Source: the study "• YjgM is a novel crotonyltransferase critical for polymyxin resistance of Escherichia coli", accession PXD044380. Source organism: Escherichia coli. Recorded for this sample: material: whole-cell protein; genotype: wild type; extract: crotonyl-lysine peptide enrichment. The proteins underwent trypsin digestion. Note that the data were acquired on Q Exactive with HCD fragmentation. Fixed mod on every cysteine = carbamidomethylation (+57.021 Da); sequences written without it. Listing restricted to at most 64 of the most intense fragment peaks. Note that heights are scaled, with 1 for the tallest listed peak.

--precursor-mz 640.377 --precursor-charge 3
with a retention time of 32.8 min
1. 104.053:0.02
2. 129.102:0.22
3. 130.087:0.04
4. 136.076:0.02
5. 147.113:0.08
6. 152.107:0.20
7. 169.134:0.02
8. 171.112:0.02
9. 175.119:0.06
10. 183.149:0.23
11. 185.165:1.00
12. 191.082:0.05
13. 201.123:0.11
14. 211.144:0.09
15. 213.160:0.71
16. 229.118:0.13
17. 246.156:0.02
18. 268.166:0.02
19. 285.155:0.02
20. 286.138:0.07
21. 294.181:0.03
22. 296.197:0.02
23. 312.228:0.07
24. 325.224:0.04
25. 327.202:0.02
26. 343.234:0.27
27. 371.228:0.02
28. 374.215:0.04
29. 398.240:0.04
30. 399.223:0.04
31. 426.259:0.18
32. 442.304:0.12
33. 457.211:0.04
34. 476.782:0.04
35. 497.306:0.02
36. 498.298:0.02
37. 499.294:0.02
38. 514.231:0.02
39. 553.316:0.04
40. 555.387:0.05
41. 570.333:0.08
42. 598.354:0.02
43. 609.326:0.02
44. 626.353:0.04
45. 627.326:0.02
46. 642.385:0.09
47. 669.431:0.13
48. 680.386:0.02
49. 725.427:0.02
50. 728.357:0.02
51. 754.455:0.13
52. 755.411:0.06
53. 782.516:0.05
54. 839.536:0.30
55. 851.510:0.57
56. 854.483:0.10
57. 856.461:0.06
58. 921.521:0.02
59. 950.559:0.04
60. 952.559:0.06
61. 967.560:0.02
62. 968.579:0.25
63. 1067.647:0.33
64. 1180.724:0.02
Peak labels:
M immonium	104.05
int GL	171.11
y1	175.12
a2	185.17
b4-NH3^2+	211.14
b2	213.16
y2	246.16
int AK(cr)	268.17
int DGL	286.14
y3	374.22
y7^2+	426.26
int PIMD	457.21
y8^2+	476.78
int PIMDG	514.23
y4	570.33
y6	754.46
y7	851.51
b8	854.48
y8	952.56
b9	967.56
Candidates:
- VIKPIMDGLTPIAK(cr)QAR (0.99)
Modifications: crotonylation on K14
Theoretical neutral mass: 1918.1074 Da
Bond coverage: 9 of 16
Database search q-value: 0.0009
Protein: PTS system galactitol-specific EIIC component (gatC, P69832)
Position in protein: 263-279
Taxon: Escherichia coli
Residues whose order the peaks leave open: V1-I2, K3-G8, I12-A13